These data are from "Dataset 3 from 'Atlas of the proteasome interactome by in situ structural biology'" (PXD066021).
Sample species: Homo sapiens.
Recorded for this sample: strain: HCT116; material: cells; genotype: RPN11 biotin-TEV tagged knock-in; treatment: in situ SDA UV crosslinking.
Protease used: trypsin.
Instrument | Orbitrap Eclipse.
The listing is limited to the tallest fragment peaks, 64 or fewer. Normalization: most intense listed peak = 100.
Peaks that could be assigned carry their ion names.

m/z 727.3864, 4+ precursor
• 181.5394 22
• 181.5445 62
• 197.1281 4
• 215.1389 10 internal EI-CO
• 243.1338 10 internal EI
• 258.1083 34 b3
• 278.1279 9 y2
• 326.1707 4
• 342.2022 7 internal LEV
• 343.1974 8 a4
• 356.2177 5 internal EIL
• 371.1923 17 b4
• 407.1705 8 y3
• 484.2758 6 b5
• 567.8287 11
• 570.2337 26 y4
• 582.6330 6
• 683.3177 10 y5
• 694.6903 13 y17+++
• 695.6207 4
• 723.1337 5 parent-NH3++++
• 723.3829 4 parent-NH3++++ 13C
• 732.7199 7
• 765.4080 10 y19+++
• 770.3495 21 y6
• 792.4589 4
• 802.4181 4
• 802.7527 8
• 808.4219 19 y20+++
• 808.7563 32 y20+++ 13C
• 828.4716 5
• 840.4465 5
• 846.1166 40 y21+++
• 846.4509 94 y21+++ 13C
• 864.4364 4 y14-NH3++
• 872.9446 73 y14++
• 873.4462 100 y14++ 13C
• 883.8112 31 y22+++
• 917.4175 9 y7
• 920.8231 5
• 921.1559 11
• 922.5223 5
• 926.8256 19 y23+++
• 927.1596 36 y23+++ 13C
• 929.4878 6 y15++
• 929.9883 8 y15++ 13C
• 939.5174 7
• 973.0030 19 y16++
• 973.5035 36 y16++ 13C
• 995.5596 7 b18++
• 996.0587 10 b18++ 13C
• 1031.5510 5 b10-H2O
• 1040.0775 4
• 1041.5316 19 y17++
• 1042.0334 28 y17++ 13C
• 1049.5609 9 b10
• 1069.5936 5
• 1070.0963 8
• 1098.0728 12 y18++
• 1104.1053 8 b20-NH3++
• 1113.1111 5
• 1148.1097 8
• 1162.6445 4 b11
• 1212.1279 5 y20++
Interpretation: GAEILEVLHSLPAVRQYLFSLYECR (confidence 99%)
PTMs: none
Elemental formula: C133H208N34O37S
Theoretical neutral mass: 2905.5160 Da
Error: +0.2 ppm
Explained intensity: 80%
Source protein: 26S proteasome non-ATPase regulatory subunit 6 (PSMD6, Q15008)
Location: 243-267
Organism: Homo sapiens